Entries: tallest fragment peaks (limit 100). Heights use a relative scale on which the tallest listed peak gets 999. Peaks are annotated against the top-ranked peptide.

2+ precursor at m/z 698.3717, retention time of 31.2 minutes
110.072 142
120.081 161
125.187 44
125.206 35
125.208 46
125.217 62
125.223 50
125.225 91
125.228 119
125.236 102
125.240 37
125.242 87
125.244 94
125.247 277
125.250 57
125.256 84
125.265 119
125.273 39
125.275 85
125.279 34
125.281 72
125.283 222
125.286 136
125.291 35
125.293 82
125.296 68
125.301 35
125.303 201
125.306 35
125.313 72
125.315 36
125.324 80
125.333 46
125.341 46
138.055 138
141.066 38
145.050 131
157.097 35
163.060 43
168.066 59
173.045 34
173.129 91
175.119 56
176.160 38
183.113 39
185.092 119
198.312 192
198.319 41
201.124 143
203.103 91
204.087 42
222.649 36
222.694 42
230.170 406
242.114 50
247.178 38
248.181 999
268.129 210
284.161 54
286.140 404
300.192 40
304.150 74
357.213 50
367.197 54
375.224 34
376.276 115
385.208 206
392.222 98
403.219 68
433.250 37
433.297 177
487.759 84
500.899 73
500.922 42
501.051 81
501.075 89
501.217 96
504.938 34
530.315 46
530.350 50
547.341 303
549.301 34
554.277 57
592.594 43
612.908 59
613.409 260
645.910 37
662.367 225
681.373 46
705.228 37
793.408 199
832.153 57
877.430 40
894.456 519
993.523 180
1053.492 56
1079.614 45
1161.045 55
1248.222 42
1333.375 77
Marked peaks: y1+ +K[TMT6plex] = 376.276, y2+ +G = 433.297, y3+ +N = 547.341, y4+ +D = 662.367, y5+ +M = 793.408, y6+ +T = 894.456, y7+ +V = 993.523, b2+ +TT = 203.103, b3+ +T = 304.150, b4+ +V = 403.219, y3-NH3+ = 530.315, y6-NH3+ = 877.430, b2-H2O+ = 185.092, b3-H2O+ = 286.140, b4-H2O+ = 385.208, a4+ = 375.224, TVV internal = 300.192, intact tag = 230.170
Best hit: TTTVVTMDNGK[TMT6plex] (firm)
Mods: a TMT 6/10/11-plex tag on K11 | Calculated monoisotopic mass: 1394.7278 Da | Error: +0.7 ppm | Protein: Cellular retinoic acid-binding protein 1 (LOC115535639, A0A8C4ZEE4) | Residues: 81-91 | Neutral mass: 1394.729 Da | Order not fixed by the main ion series: none

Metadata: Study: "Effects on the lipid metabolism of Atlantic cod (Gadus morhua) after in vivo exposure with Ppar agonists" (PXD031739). The origin of the sample is Gadus morhua. Sample conditions: material: liver. The peptides result from digestion with trypsin. MS2 spectra: HCD, acquired on Q Exactive.